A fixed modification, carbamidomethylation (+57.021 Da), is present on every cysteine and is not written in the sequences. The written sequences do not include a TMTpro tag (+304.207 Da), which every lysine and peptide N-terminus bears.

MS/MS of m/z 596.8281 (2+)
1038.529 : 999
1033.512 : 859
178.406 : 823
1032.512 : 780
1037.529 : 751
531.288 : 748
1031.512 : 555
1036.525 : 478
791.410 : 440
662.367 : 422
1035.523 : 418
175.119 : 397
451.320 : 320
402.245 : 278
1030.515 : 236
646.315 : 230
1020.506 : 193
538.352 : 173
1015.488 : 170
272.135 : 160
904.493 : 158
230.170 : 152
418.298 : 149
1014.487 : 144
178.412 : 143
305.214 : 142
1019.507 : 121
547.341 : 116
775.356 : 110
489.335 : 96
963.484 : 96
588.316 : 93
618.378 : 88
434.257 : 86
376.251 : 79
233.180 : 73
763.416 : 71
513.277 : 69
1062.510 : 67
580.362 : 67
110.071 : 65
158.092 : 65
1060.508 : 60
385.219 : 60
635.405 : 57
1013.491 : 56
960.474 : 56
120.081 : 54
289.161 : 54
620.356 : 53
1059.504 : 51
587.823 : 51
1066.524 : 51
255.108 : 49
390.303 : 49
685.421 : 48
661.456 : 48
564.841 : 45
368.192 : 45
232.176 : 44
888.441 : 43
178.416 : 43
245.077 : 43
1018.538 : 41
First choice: LEDELNR
ID confidence: weak
Alternative assignments: IEDELNR (very weak); LEDEINR (very weak)
The I/L forms fit the peaks equally well.
Neutral mass: 1191.642 Da
Assigned peaks for the leading candidate: 531.29 = y4 | 791.41 = b4 | 662.37 = b3 | 175.12 = y1 | 402.25 = y3 | 646.32 = y5 | 272.14 = y2-NH3 | 904.49 = b5 | 418.30 = b1 | 305.21 = whole tag | 547.34 = b2 | 775.36 = y6 | 588.32 = p-NH3 2+ | 763.42 = a4 | 513.28 = y4-H2O | 158.09 = y1-NH3 | 385.22 = y3-NH3 | 289.16 = y2 | 587.82 = p-H2O 2+ | 390.30 = a1 | 1018.54 = b6

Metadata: Species of origin: Homo sapiens. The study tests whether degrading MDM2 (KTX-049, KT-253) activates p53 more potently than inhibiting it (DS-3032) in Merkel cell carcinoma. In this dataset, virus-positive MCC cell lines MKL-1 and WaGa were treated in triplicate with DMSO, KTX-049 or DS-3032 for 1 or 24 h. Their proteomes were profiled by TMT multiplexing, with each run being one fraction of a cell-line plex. Peptides were generated by digestion with trypsin. MS2 spectra: HCD, acquired on Orbitrap Fusion Lumos.